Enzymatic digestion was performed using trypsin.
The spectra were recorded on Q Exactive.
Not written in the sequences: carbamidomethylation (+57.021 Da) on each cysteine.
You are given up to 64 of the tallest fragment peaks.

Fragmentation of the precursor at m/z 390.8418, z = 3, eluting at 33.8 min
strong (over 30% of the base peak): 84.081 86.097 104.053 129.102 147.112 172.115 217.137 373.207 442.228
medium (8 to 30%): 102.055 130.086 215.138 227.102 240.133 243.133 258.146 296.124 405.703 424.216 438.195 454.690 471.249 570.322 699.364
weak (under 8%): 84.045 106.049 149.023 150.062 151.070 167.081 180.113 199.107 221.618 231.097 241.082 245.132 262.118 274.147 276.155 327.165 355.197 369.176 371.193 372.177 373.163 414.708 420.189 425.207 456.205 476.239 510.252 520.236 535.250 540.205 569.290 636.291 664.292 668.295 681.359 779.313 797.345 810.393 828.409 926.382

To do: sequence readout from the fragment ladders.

From precursor m/z 390.8418 and charge 3+, the neutral mass comes to 1169.504 Da.

y series, C-terminal residue first, counted from water plus a proton (19.018):
y1 147.112: +128.094 = K
y2 276.155: +129.043 = E
y3 373.207: +97.052 = P
y4 540.205: +166.998 = S(+79.97)
y5 668.295: +128.090 = K
y6 797.345: +129.050 = E
y7 926.382: +129.037 = E
MH+ minus the last y ion: 244.13 = perhaps F + P, or L/I + M (order unknown)

What the steps support is (244.13 Da)EEKS[Phospho]PEK; they leave the rest open.

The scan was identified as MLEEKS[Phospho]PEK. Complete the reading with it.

The gap of 244.13 is ML, calculated 244.125.
Calculated mass 1169.504 Da; observed 1169.504 Da.

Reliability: high
Marked peaks: 84.045 = imm E-H2O, 84.081 = imm K-NH3, 86.097 = imm L/I, 102.055 = imm E, 104.053 = imm M, 129.102 = y1-H2O, 130.086 = y1-NH3, 147.112 = y1, 199.107 = internal-PE-CO, 215.138 = internal-LE-CO, 217.137 = a2, 221.618 = y4-H3PO4^2+, 227.102 = internal-PE, 243.133 = internal-LE, 245.132 = b2, 258.146 = y2-H2O, 276.155 = y2, 355.197 = y3-H2O, 372.177 = internal-LEE, 373.207 = y3, 414.708 = y7-H3PO4^2+, 442.228 = y4-H3PO4, 454.690 = y7-H2O^2+, 471.249 = y8-H3PO4^2+, 520.236 = y8^2+, 540.205 = y4, 570.322 = y5-H3PO4, 668.295 = y5, 699.364 = y6-H3PO4, 797.345 = y6, 828.409 = y7-H3PO4, 926.382 = y7